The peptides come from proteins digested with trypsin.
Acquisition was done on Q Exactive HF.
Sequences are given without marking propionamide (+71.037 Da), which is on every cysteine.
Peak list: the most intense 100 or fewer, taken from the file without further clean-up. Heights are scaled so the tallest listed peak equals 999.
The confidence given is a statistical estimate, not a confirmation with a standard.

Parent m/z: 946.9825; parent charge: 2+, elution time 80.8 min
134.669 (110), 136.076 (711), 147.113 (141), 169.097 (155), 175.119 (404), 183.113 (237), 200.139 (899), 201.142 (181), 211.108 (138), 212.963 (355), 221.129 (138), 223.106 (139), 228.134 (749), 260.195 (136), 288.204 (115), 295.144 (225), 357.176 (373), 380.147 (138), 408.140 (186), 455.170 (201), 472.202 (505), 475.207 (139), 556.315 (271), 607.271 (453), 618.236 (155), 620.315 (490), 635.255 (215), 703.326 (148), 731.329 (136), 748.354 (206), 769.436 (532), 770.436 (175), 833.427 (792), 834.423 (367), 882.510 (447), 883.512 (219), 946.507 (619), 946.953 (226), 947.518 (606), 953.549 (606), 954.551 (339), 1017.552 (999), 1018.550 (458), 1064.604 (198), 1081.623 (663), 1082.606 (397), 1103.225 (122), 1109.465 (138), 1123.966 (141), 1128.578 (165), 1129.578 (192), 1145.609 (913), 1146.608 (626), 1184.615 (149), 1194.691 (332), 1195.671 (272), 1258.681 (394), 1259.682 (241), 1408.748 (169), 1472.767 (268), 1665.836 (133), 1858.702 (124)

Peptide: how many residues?
16 amino acid residues.

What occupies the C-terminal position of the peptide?
Arginine [R].

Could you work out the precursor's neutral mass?
1891.950 Da = 2 × (m/z − 1.00728).

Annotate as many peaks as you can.
  175.119 y1
  288.204 y2
  620.315 y5
  833.427 y7
  1017.552 y9
  1145.609 y10
  1258.681 y11
  1665.836 y14
  228.134 b2
  357.176 b3
  472.202 b4
  635.255 b5
  748.354 b6
  556.315 y5-64
  769.436 y7-64
  882.510 y8-64
  953.549 y9-64
  1128.578 y10-17
  1194.691 y11-64
  211.108 b2-17
  455.170 b4-17
  618.236 b5-17
  731.329 b6-17
  200.139 a2
  607.271 a5
  408.140 int EDY
  136.076 imm Y
  201.142 a2 M+1
  770.436 y7-64 M+1
  834.423 y7 M+1
  883.512 y8-64 M+1
  954.551 y9-64 M+1
  1018.550 y9 M+1
  1129.578 y10-17 M+1
  1146.608 y10 M+1
  1259.682 y11 M+1

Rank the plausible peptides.
  NLEDYLQALNVNM[Oxidation]ALR: 99%

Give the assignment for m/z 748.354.
Peak m/z 748.354 -> b6: the first 6 residues (NLEDYL), charge 1+.

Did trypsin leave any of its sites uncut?
None present.